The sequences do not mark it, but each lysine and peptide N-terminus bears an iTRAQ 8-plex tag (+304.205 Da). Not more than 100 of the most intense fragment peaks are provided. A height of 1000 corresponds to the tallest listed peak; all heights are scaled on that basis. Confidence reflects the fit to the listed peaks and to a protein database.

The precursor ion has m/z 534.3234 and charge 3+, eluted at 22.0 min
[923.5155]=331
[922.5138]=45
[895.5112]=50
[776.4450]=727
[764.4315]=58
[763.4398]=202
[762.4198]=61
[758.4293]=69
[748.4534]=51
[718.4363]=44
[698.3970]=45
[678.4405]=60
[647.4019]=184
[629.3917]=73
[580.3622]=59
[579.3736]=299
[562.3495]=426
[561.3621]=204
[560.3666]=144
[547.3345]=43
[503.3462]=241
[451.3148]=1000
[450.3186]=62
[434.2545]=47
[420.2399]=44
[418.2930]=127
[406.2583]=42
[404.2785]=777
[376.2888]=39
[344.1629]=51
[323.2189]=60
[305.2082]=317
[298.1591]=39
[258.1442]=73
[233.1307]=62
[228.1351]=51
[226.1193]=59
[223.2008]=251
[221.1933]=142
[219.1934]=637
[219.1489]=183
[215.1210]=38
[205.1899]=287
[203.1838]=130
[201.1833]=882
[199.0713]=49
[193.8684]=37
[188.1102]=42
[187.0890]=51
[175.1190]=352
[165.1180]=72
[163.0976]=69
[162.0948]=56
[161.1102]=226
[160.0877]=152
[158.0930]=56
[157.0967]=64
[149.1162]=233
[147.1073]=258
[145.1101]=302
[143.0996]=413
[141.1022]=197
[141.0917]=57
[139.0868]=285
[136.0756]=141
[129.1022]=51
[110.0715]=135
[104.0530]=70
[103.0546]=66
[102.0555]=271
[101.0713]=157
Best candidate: VVGSEFVQK
Assignment confidence: 99%
Competing matches: none found
Chemical formula: C59[13C]14H121N17[15N]2O20; Calculated monoisotopic mass: 1599.9446 Da; Mass error: +2.4 ppm; Matched intensity: 42%; Protein match: 26S proteasome regulatory subunit 6B (A0A3Q1ERZ3); Protein's organism: Acanthochromis polyacanthus; Observed mass: 1599.948 Da; Stretches of unproven order: none
Matched peaks: imm Q = 101.0713; imm E = 102.0555; cleaved tag = 305.2082; b1 = 404.2785; y1 = 451.3148; b2 = 503.3462; b3 = 560.3666; y2-H2O = 561.3621; y2-NH3 = 562.3495; y2 = 579.3736; b4-H2O = 629.3917; b4 = 647.4019; y3 = 678.4405; b5-H2O = 758.4293; b5 = 776.4450; a6 = 895.5112; b6 = 923.5155

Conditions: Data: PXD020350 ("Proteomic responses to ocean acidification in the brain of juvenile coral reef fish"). Sample from Acanthochromis polyacanthus. Sample conditions: material: whole brain; time: juvenile, 5 weeks old; extract: protein, tryptic peptides, SCX fractionated; mixed channels: control and elevated CO2 (short-term, long-term, inter-generational) for sensitive and tolerant parental phenotypes. Protease: trypsin. Acquisition instrument: Q Exactive HF.